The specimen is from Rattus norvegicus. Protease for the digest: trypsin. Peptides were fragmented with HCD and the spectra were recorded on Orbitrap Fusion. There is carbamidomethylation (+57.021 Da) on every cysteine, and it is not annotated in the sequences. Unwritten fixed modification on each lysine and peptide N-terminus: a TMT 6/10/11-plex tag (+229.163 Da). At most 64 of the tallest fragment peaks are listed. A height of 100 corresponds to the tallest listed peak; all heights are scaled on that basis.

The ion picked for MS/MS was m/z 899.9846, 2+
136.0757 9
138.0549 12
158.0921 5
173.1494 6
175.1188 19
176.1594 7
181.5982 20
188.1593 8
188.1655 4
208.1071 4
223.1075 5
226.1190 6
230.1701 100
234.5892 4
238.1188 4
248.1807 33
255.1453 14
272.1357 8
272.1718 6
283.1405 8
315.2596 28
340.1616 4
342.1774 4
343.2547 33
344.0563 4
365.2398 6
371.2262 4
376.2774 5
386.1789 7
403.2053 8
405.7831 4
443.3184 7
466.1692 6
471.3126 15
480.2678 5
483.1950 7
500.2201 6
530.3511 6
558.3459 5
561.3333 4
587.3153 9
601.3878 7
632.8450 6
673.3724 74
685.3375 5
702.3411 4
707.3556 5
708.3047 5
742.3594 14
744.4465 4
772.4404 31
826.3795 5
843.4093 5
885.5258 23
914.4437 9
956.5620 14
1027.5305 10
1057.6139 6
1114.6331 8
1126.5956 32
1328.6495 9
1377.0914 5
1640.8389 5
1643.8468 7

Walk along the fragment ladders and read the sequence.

Precursor m/z 899.9846 at 2+ works out to 1797.955 Da neutral mass.

Start at 19.018 (water plus a proton) and follow the y series from the C-terminus:
y1 175.1188: +156.1010 = R
y3 403.2053: +228.0865 = a gap that could be M + P, or N + N
y(n) 685.3375: +282.1322 = residues left unassigned
y(n) 742.3594: +57.0219 = G
y(n) 843.4093: +101.0499 = T
y(n) 914.4437: +71.0344 = A
y(n) 1027.5305: +113.0868 = L/I
y(n) 1126.5956: +99.0651 = V
y(n) 1328.6495: +202.0539 = a gap that could be D + S
Gap between the last y ion and the whole peptide (MH+): 470.31 = a gap that could be L/I + Q, after taking off the terminal +229.16

Starting from a proton (1.007), the b series reads from the N-terminus:
b1 343.2547: +342.2474 = L/I with the terminal +229.16
b2 471.3126: +128.0579 = Q
b3 558.3459: +87.0333 = S
b4 673.3724: +115.0265 = D
b5 772.4404: +99.0680 = V
b6 885.5258: +113.0854 = L/I
b7 956.5620: +71.0362 = A
b8 1057.6139: +101.0519 = T
b9 1114.6331: +57.0192 = G

These singly charged ions give only part of the sequence: LQSDVLATG[282.1322 Da][228.0865 Da]R. Each L may be isoleucine.

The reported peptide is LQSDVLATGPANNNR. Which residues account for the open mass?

282.1322 Da is PAN, whose residues add up to 282.133.
228.0865 Da is NN, whose residues add up to 228.086.
Calculated mass 1797.954 Da; observed 1797.955 Da.

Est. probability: 0.99
Ions assigned: {"158.09": "y1-NH3", "175.12": "y1", "226.12": "int GPA", "230.17": "intact tag", "272.14": "y2-NH3", "283.14": "int PAN", "315.26": "a1", "340.16": "int GPAN", "343.25": "b1", "386.18": "y3-NH3", "403.21": "y3", "443.32": "a2", "471.31": "b2", "500.22": "y4-NH3", "530.35": "a3", "558.35": "b3", "673.37": "b4", "685.34": "y6", "742.36": "y7", "744.45": "a5", "772.44": "b5", "826.38": "y8-NH3", "843.41": "y8", "885.53": "b6", "914.44": "y9", "956.56": "b7", "1027.53": "y10", "1057.61": "b8", "1114.63": "b9", "1126.60": "y11", "1328.65": "y13"}